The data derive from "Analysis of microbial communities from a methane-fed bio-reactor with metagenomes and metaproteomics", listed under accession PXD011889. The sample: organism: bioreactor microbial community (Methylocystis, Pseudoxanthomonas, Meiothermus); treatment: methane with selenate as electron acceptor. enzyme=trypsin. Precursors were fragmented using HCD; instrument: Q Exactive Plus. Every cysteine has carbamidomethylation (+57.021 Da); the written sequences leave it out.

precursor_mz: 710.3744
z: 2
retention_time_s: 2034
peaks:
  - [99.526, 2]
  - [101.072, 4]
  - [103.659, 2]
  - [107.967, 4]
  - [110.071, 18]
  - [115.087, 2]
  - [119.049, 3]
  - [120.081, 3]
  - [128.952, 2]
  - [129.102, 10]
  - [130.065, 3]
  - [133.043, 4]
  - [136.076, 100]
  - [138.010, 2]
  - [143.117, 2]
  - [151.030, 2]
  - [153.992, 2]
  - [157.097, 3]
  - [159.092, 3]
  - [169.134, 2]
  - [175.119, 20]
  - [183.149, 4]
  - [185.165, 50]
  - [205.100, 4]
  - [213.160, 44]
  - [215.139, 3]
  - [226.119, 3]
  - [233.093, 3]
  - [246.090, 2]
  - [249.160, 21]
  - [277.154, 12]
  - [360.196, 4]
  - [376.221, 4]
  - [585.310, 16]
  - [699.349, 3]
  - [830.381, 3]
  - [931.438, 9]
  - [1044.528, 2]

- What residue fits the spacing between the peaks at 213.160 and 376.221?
  The gap amounts to 163.061; the matching residue is tyrosine (Y) at residue mass 163.063.

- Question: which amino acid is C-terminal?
  Arginine, i.e. R.

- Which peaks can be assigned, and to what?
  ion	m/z
y(1)	175.119
y(3)	360.196
y(5)	585.310
y(6)	699.349
y(7)	830.381
y(8)	931.438
y(9)	1044.528
b(2)	213.160
b(3)	376.221
a(2)	185.165
TM-CO internal	205.100
LT internal	215.139
PQ internal	226.119
TM internal	233.093
MN internal	246.090
LY-CO internal	249.160
LY internal	277.154
Q immonium	101.072
Y immonium	136.076

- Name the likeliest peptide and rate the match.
  - VLYLTMNPQGQR (confidence 99%)

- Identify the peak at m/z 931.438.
  The annotation at m/z 931.438 is y(8), which stands for the last 8 residues (TMNPQGQR), charge 1+.

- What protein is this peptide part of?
  ABC transporter ATP-binding protein/permease (EHO51_18765, A0A3G8MAH3, Methylocystis rosea), residues 574 to 585 (other genes whose proteins hold it: 1).

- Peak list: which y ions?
  y1, y3, y5, y6, y7, y8 and y9.